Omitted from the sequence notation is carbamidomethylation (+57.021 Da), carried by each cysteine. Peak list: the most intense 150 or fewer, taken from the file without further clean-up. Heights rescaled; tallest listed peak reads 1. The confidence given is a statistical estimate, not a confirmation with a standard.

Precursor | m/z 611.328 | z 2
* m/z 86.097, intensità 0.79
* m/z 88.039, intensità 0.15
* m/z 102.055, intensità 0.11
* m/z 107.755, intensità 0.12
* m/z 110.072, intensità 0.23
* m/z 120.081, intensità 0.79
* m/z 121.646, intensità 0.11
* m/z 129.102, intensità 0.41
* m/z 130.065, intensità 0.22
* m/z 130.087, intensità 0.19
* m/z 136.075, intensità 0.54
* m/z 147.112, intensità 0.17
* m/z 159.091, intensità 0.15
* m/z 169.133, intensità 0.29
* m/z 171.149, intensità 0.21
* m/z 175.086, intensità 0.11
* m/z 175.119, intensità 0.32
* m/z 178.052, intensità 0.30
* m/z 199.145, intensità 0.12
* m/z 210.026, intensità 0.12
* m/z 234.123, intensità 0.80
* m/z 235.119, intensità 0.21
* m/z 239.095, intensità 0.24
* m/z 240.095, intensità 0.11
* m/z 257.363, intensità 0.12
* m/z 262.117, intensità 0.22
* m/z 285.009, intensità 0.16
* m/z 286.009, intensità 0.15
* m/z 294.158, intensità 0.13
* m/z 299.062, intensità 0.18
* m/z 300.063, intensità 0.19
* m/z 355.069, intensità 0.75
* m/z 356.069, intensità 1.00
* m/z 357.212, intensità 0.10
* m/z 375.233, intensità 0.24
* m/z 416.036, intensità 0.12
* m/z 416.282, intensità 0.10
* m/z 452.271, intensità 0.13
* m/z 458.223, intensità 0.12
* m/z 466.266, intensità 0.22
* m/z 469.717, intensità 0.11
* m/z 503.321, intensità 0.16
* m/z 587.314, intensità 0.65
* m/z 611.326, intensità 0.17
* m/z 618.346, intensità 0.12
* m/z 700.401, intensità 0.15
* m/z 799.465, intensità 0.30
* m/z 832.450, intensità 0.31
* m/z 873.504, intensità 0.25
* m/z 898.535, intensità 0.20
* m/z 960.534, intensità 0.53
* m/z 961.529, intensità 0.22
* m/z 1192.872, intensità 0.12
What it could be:
* NFSGAEISGLVK 0.90
Modifications: none | Elemental formula: C54H88N14O18 | Monoisotopic mass: 1220.6401 Da | Protein match: Vesicular-fusion protein SEC18 (ASPBRDRAFT_51665, A0A1L9UWL6) | Observed mass: 1220.641 Da | Residues whose order the peaks leave open: N1-F2, G4-I7, G9-V11
Explained peaks:
86.097 L/I immonium
102.055 E immonium
120.081 F immonium
129.102 y1-H2O+
130.087 y1-NH3+
147.112 y1+
234.123 a2+
262.117 b2+
357.212 SGLV internal
416.282 y4+
503.321 y5+
611.326 precursor++
799.465 y8-NH3+
873.504 y9+
960.534 y10+
961.529 y10+ M+1

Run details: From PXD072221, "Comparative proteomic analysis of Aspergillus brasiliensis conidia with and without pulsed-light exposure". The biological material was derived from Aspergillus brasiliensis CBS 101740. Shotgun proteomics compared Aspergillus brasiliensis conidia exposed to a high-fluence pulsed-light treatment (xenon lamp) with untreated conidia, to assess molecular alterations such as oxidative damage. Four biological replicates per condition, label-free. Sample conditions: strain: CBS 101740; material: conidia; treatment: untreated control; dose: 0 J/cm2. Protein digestion was performed with trypsin. Spectra from Q Exactive HF.